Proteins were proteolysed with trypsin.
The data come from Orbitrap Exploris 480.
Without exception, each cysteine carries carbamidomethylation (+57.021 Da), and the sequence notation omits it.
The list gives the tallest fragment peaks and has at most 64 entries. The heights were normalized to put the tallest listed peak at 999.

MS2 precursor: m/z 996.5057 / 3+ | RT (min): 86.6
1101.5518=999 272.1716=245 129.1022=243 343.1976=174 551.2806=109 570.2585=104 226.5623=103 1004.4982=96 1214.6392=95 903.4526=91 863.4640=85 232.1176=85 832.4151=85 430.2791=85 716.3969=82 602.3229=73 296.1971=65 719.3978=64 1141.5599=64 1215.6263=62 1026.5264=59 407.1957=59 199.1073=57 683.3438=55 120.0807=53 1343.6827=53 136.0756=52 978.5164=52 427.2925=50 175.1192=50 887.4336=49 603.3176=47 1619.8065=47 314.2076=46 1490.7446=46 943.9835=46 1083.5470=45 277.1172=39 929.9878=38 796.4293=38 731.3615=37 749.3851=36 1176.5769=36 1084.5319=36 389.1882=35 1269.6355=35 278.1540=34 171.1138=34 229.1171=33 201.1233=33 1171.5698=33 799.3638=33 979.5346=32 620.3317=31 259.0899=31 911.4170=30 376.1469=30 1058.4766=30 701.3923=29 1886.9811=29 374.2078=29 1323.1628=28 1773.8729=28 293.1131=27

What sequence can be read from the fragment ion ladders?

Since the precursor at m/z 996.5057 has charge 3+, its neutral mass is 2986.495 Da.

y ladder as read from the C-terminus, with water plus a proton (19.018) as the base:
y1 175.1192: +156.1014 = R
y? 430.2791: +255.1599 = possibly R + V
y? 602.3229: +172.0438 = possibly D + G
y? 731.3615: +129.0386 = E
y? 832.4151: +101.0536 = T
y? 903.4526: +71.0375 = A
y? 1004.4982: +101.0456 = T
y? 1101.5518: +97.0536 = P
y? 1214.6392: +113.0874 = L/I
y? 1343.6827: +129.0435 = E
y? 1490.7446: +147.0619 = F
y? 1619.8065: +129.0619 = E
From the final y ion to the whole peptide (MH+): 1367.70 = an unresolved gap

b-ion ladder, read starting at the N-terminus, from a single proton (1.007):
b? 343.1976: +342.1903 = possibly R + W
b? 603.3176: +260.1200 = possibly L/I + M(+15.99), or P + Y
b? 716.3969: +113.0793 = L/I
b? 863.4640: +147.0671 = F
b? 1026.5264: +163.0624 = Y
b? 1141.5599: +115.0335 = D
b? 1269.6355: +128.0756 = K
b? 1773.8729: +504.2374 = an unresolved gap

Between the cleavages of b 1269.6355 and y 1619.8065, by the precursor mass: 99.07 = V

That gives (342.1903 Da)(260.1200 Da)LFYDKVEFELPTATE(172.0438 Da)(255.1599 Da)R; these steps do not settle the rest. Leu and Ile weigh the same, so both are written L.

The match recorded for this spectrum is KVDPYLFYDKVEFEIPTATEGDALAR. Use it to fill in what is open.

KVD weighs 342.190, for the gap of 342.1903.
PY weighs 260.116, for the gap of 260.1200.
GD weighs 172.048, for the gap of 172.0438.
ALA weighs 255.158, for the gap of 255.1599.
Its calculated mass is 2986.496 Da, and the precursor gives 2986.495.

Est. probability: 99%
Annotation: 1101.5518 (y11), 343.1976 (b3), 551.2806 (y11++), 1004.4982 (y10), 1214.6392 (y12), 903.4526 (y9), 863.4640 (b7), 832.4151 (y8), 430.2791 (y4), 716.3969 (b6), 602.3229 (y6), 1141.5599 (b9), 1026.5264 (b8), 407.1957 (internal-YDK), 199.1073 (internal-PT), 120.0807 (imm(F)), 1343.6827 (y13), 136.0756 (imm(Y)), 175.1192 (y1), 887.4336 (b14++), 603.3176 (b5), 1619.8065 (y15), 1490.7446 (y14), 943.9835 (b15++), 1083.5470 (y11-H2O), 277.1172 (internal-EF), 731.3615 (y7), 749.3851 (b12++), 1084.5319 (y11-NH3), 1269.6355 (b10), 171.1138 (internal-PT-CO), 229.1171 (internal-VE), 201.1233 (internal-VE-CO), 799.3638 (internal-PYLFYD), 1886.9811 (b15), 374.2078 (internal-PYL), 1323.1628 (y23++), 1773.8729 (b14)